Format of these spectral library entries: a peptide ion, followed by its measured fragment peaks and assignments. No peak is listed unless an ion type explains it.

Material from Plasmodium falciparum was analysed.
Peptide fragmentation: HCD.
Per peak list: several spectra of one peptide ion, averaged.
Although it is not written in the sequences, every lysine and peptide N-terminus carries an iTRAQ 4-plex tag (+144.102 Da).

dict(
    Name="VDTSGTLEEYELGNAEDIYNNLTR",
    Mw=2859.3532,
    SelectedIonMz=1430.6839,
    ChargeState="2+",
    masses=[136.073, 145.105, 172.068, 175.115, 200.135, 201.119, 215.134, 216.177, 228.129, 229.088, 229.113, 243.128, 244.172, 245.071, 278.107, 285.150, 342.171, 359.198, 442.233, 460.244, 529.264, 547.277, 586.288, 604.296, 617.328, 677.347, 687.333, 705.344, 780.388, 800.417, 818.427, 893.473, 947.470, 1008.501, 1076.507, 1208.573, 1379.643, 1492.731],
    heights=[71, 100, 26, 76, 20, 27, 16, 31, 34, 33, 15, 17, 35, 23, 17, 23, 18, 99, 39, 32, 21, 25, 29, 40, 22, 20, 89, 65, 33, 30, 18, 93, 35, 22, 27, 17, 28, 22],
    assignment=["imm(Y)", "cleaved tag", "int. GN", "y1", "int. NL-CO", "int. DI-CO", "int. TL", "a1", "int. NL", "int. NN", "int. DI", "int. LE", "b1", "int. ED", "int. YN", "int. LGN", "int. NNL", "b2", "b3-H2O", "b3", "b4-H2O", "b4", "b5-H2O", "b5", "y5", "a6", "b6-H2O", "b6", "y6", "b7-H2O", "b7", "y7", "b8", "y8", "b9", "y10", "y12", "y13"]
)
Match confidence: near certain, 99%

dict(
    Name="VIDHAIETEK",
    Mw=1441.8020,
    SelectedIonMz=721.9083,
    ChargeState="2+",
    masses=[110.072, 145.108, 181.109, 209.104, 216.182, 225.099, 244.178, 253.094, 291.215, 322.188, 324.131, 329.268, 357.262, 366.178, 402.248, 409.221, 420.258, 437.215, 451.231, 472.290, 486.269, 503.297, 521.306, 543.782, 581.354, 600.324, 609.349, 632.339, 650.349, 652.396, 680.387, 712.906, 745.423, 763.434, 793.471, 816.461, 834.471, 922.514, 953.521, 971.530, 1005.551, 1068.547, 1086.558, 1152.606, 1199.642],
    heights=[18, 45, 3, 9, 14, 3, 29, 8, 64, 3, 9, 2, 12, 6, 9, 3, 19, 9, 3, 100, 7, 3, 43, 3, 17, 5, 30, 14, 40, 4, 30, 14, 3, 42, 10, 3, 45, 7, 4, 41, 3, 3, 18, 3, 14],
    assignment=["imm(H)", "cleaved tag", "int. HA-CO", "int. HA", "a1", "int. DH-CO", "b1", "int. DH", "y1", "int. HAI", "int. DHA", "a2", "b2", "int. IDH", "y2-H2O", "y6-NH3 2+", "y2", "int. IDHA", "int. HAIE", "b3", "y7 2+", "y3-H2O", "y3", "y8 2+", "a4", "y9 2+", "b4", "y4-H2O", "y4", "a5", "b5", "parent-H2O 2+", "y5-H2O", "y5", "b6", "y6-H2O", "y6", "b7", "y7-H2O", "y7", "b8-H2O", "y8-H2O", "y8", "b9", "y9"]
)
Match confidence: near certain, 99%

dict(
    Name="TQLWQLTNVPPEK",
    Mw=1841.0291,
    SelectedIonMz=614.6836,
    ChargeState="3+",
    masses=[101.071, 145.109, 159.092, 246.158, 259.161, 291.216, 307.687, 374.218, 402.250, 420.260, 487.303, 490.281, 517.314, 673.384, 801.443],
    heights=[11, 55, 37, 13, 11, 100, 30, 13, 11, 16, 34, 14, 42, 13, 20],
    assignment=["imm(Q)", "cleaved tag", "imm(W)", "b1", "y3 2+", "y1", "y4 2+", "b2", "y2-H2O", "y2", "b3", "y11 3+", "y3", "b4", "b5"]
)
Match confidence: near certain, 99%